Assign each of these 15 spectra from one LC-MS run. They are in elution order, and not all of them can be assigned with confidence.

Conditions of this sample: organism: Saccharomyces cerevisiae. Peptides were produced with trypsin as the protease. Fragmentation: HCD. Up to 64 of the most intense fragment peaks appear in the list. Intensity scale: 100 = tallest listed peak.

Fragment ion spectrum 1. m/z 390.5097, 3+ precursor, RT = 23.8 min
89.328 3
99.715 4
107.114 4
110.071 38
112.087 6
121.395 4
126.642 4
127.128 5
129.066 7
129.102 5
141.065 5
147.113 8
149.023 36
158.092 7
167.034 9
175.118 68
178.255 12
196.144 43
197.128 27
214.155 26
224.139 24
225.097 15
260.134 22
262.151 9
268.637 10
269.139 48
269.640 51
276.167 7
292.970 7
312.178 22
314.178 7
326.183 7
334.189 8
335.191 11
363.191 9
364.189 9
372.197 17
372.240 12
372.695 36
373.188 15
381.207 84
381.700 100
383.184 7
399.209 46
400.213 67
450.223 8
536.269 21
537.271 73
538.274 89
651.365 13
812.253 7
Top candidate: no confident match

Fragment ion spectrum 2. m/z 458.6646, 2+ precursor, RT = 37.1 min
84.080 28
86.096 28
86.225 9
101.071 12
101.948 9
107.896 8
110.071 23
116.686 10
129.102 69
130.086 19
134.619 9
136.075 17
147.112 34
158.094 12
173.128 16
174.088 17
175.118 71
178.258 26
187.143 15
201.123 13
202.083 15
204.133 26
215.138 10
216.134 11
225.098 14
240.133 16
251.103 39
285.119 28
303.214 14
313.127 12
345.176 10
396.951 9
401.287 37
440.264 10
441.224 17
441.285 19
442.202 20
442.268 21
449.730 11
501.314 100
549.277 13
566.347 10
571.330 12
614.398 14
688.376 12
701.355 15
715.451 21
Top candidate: unknown

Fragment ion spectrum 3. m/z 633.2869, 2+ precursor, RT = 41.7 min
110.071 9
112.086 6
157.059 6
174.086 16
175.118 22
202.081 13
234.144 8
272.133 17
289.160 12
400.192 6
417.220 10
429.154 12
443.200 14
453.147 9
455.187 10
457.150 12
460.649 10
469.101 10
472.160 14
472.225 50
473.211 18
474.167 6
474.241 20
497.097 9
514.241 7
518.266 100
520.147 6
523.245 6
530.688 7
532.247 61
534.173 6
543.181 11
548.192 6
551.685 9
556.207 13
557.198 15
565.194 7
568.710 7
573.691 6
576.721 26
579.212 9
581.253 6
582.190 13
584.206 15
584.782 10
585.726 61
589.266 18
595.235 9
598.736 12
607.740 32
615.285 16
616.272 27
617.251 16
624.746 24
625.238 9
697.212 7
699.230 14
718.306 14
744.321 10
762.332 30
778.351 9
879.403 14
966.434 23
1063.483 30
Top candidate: no peptide assigned

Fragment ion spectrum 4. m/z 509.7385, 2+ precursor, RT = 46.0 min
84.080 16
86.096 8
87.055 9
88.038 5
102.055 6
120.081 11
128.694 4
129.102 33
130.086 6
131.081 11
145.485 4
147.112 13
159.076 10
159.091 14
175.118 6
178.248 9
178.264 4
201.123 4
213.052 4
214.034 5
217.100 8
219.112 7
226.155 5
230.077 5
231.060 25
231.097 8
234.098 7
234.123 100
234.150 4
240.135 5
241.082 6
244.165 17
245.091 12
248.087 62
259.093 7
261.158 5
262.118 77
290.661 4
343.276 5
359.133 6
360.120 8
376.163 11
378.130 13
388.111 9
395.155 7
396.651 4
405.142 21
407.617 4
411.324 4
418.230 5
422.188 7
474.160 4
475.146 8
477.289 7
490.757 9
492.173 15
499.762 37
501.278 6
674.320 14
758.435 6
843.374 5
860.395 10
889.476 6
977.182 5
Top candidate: SAWNNQGNK
How sure: moderate
Interpreted peaks: 147.112 = y1+, 261.158 = y2+, 674.320 = y6+, 860.395 = y7+, 159.076 = b2+, 129.102 = y1-H2O+, 130.086 = y1-NH3+, 843.374 = y7-NH3+, 422.188 = y7-NH3++, 131.081 = a2+, 84.080 = imm. K-NH3, 87.055 = imm. N, 159.091 = imm. W

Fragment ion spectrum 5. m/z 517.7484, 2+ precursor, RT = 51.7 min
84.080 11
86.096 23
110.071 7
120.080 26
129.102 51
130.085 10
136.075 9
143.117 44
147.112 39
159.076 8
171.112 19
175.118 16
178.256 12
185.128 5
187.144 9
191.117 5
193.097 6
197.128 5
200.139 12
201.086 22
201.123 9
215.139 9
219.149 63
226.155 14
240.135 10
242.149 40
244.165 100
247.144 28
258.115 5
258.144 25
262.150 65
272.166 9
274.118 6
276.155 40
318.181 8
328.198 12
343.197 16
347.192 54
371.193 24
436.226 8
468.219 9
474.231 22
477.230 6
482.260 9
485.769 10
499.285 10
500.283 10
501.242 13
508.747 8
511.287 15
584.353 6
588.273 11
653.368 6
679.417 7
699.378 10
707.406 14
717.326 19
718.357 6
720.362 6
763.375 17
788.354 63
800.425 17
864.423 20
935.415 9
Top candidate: none found

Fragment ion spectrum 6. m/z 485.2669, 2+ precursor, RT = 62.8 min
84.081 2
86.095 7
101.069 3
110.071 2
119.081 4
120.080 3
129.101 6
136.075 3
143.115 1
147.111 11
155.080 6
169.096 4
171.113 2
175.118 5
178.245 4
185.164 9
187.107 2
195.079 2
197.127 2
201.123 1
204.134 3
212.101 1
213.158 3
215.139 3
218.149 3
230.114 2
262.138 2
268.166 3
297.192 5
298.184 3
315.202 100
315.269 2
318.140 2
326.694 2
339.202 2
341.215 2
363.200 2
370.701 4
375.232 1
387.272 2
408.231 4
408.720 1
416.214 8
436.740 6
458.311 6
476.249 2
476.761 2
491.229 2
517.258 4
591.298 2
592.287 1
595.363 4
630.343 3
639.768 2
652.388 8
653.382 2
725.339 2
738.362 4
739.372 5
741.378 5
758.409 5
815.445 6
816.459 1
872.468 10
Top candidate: unassigned

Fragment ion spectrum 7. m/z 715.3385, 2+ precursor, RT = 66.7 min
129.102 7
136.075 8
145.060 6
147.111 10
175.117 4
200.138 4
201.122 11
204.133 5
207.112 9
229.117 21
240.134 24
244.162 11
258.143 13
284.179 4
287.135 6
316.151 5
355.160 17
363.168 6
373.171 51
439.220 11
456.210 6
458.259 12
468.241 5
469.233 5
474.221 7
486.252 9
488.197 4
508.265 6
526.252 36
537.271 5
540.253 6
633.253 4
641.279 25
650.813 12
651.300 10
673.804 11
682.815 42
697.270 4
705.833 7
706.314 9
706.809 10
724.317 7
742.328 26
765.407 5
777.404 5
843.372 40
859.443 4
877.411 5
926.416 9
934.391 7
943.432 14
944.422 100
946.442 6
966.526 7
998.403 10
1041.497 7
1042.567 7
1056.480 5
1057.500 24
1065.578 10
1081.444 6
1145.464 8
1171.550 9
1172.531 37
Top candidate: no peptide assigned

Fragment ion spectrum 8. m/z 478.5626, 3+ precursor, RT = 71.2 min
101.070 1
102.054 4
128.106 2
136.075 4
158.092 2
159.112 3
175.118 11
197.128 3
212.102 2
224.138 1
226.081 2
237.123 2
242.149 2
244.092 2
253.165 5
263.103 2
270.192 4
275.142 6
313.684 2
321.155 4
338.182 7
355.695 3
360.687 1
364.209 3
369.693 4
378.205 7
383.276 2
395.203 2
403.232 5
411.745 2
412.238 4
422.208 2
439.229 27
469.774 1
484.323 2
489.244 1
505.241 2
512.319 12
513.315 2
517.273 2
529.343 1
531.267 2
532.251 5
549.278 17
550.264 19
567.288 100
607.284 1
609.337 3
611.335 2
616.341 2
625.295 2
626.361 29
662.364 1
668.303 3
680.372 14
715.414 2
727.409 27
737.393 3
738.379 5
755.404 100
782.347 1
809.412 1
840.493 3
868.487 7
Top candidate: unidentified

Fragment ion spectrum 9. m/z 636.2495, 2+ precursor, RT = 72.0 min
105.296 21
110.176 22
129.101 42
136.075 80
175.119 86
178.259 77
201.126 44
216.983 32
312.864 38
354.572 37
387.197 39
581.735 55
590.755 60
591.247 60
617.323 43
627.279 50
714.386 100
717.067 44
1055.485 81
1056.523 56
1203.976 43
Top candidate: no confident match

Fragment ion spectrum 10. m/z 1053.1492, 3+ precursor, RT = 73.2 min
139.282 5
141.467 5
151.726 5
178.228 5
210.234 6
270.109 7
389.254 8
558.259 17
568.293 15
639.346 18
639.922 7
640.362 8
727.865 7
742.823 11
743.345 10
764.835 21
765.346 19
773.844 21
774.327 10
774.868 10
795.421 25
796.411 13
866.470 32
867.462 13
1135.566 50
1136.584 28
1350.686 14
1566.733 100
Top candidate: unknown

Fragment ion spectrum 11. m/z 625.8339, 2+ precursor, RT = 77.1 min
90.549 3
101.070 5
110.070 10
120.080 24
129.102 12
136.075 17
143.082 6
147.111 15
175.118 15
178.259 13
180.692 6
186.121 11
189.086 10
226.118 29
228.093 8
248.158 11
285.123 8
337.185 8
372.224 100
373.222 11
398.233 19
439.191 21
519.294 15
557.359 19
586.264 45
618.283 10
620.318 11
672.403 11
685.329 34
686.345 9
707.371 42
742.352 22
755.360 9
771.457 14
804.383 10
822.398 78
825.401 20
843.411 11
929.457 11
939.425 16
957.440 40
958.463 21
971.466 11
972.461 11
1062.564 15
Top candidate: STGSFVDPVITK
How sure: high
Calculated mass: 1249.6554 Da; Intensity explained: 16%
Interpreted peaks: 147.111 = y1+, 248.158 = y2+, 557.359 = y5+, 672.403 = y6+, 771.457 = y7+, 1062.564 = y10+, 189.086 = b2+, 129.102 = y1-H2O+, 228.093 = b3-H2O+, 120.080 = imm. F

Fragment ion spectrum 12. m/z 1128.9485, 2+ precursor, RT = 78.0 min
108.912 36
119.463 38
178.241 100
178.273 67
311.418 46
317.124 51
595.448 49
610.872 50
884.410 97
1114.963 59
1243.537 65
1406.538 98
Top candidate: NMAEEFEYDDEPDEQGNPK
How sure: low
Interpreted peaks: 884.410 = y8+, 317.124 = b3+

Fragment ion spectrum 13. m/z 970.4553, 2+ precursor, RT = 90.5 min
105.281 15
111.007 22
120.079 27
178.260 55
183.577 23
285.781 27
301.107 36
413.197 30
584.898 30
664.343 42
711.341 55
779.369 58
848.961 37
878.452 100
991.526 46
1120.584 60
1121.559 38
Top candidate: not identified

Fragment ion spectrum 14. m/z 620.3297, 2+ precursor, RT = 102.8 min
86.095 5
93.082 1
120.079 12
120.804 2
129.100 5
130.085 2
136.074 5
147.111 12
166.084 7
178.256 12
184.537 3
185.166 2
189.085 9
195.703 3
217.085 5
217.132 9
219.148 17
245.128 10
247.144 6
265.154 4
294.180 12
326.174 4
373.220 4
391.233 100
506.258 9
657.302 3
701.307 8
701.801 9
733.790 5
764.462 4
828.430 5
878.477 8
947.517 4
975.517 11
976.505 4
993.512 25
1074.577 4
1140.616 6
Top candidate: no confident match

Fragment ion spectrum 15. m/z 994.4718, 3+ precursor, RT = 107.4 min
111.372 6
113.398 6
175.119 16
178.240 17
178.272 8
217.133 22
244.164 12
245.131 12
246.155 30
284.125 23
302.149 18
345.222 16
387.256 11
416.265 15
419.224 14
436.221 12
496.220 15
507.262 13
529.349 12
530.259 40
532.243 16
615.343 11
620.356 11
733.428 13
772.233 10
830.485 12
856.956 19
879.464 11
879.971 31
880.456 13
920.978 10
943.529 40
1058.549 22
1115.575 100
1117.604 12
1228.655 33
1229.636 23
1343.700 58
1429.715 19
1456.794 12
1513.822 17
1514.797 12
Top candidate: not identified